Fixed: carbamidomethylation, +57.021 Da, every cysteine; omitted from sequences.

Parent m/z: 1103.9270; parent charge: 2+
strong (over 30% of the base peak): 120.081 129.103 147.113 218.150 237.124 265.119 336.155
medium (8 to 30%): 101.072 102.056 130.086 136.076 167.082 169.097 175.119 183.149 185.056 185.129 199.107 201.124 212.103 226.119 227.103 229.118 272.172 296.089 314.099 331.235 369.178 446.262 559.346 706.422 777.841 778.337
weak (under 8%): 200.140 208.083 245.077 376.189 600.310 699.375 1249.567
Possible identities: {"TYALS(ph)DEDS(ph)DDEFLDIAK": "good, 90%"}
Modified residues: phosphorylation on S5 and phosphorylation on S9
Bond coverage: 8 of 17
Observed mass: 2205.839 Da
Residues the ladder does not order: T1-Y2, L4-E12
Fragment annotation: E immonium 102.056, F immonium 120.081, y1-H2O 129.103, y1-NH3 130.086, Y immonium 136.076, y1 147.113, internal AL 185.129, y2-H2O 200.140, y2-NH3 201.124, y2 218.150, internal LD 229.118, a2 237.124, internal DE 245.077, b2 265.119, y3 331.235, b3 336.155, internal FLD 376.189, y4 446.262, y5 559.346, y6 706.422, y11-H3PO4 1249.567

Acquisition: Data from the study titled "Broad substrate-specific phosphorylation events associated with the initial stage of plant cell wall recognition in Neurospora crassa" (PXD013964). Organism: Neurospora crassa. Sample details: strain: FGSC 2489; genotype: wild type; medium: Vogel's salts, pre-grown on 2% sucrose; treatment: D-xylose; dose: 2 mM; time: 2 minute; extract: IMAC phosphopeptide enrichment. Digest: trypsin. Analysis was carried out on Q Exactive.